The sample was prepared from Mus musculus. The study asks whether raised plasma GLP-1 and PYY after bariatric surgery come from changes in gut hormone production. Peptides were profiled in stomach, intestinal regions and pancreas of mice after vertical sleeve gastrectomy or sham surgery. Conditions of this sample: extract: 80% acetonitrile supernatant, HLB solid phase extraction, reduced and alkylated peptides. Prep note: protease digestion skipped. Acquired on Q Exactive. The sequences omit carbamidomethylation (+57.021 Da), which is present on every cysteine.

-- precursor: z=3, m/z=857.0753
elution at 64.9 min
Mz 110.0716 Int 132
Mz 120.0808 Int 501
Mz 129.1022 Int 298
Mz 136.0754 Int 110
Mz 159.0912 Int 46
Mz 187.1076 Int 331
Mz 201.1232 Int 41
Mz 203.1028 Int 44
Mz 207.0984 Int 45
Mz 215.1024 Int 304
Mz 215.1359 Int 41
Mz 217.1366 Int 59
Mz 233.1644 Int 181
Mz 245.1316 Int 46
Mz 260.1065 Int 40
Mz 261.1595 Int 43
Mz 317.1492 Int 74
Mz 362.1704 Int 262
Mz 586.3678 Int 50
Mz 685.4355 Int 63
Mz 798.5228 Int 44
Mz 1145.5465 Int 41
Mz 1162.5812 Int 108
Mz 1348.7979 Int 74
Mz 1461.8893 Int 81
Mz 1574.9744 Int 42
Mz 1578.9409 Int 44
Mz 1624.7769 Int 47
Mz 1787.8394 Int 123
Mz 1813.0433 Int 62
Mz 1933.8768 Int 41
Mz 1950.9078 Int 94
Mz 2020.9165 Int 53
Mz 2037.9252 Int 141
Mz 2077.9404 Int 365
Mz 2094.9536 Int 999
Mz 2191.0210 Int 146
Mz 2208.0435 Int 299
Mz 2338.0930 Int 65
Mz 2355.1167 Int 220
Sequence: DVFIGSYYTVFDRDNNRVGFAN [strong]
Calculated monoisotopic mass: 2568.2034 Da
Backbone bonds with an ion: 9 of 21
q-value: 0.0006
Source protein: Cathepsin D (Ctsd, P18242)
Position in protein: 385-406
Residues the ladder does not order: D1-V2, T9-V10, F11-D12, R13-N22
Peak labels:
mz,ion
1162.58,y10
1624.78,y14
1787.84,y15
1950.91,y16
2037.93,y17
2094.95,y18
2208.04,y19
2355.12,y20
215.10,b2
362.17,b3
1145.55,b10
1933.88,y16-NH3
2020.92,y17-NH3
2077.94,y18-NH3
2191.02,y19-NH3
2338.09,y20-NH3
187.11,a2
201.12,TV internal
233.16,FI-CO internal
261.16,FI internal
120.08,imm F
136.08,imm Y